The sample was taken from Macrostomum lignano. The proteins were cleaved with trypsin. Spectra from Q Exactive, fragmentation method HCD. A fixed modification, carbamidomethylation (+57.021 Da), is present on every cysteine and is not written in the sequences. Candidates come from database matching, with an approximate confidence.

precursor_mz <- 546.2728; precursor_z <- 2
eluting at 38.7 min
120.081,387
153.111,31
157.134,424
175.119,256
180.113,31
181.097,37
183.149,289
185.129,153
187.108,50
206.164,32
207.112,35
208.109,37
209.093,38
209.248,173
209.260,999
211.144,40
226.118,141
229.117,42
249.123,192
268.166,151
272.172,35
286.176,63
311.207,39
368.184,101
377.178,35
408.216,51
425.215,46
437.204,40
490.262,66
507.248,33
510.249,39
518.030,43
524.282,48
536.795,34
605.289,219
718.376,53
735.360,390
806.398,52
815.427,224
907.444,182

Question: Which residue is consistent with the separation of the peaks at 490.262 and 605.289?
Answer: The distance between the peaks is 115.027, which fits the residue mass of aspartate (D), 115.027.

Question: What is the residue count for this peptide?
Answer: Peptide length = 9 residues.

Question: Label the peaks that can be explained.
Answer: y1 = 175.119, y3 = 377.178, y4 = 490.262, y5 = 605.289, y6 = 718.376, y7 = 815.427, y7^2 = 408.216, a2 = 249.123, immonium F = 120.081

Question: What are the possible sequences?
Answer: {"FEPIDISDR": 0.99}